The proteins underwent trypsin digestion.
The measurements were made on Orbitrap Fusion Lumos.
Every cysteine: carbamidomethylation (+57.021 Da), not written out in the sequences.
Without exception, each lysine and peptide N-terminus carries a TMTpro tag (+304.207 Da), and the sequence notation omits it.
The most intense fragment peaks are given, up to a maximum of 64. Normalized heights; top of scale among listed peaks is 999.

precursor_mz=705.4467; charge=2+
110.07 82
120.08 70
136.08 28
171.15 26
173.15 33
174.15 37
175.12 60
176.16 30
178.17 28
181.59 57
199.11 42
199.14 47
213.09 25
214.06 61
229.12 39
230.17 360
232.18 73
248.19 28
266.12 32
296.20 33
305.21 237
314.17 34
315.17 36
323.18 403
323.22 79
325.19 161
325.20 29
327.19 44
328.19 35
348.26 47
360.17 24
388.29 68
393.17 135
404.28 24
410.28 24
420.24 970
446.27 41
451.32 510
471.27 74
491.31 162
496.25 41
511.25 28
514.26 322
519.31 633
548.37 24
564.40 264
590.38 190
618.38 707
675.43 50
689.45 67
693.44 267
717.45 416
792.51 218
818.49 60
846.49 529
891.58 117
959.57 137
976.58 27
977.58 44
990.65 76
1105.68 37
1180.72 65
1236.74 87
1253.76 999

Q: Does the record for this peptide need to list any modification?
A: Modifications to report: none.

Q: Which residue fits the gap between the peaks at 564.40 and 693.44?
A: They sit 129.04 apart, and that matches glutamate (E) (residue mass 129.04).

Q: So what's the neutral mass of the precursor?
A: Mass (neutral) 1408.879 Da, computed as (m/z − 1.00728) × 2.

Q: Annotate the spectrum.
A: 420.24 [b1], 618.38 [b3], 519.31 [b2], 846.49 [b5], 451.32 [y1], 717.45 [b4], 693.44 [y3], 564.40 [y2], 305.21 [whole tag], 792.51 [y4], 590.38 [a3], 491.31 [a2], 959.57 [b6], 891.58 [y5], 990.65 [y6], 689.45 [a4], 818.49 [a5], 675.43 [y3-H2O], 199.14 [int(VV)], 229.12 [int(VE)], 328.19 [int(VVE)], 171.15 [int(VV-CO)]

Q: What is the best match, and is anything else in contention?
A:
- DVVVELK (99%)

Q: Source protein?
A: U6 snRNA-associated Sm-like protein LSm2 (Lsm2, O35900), residues 14 to 20.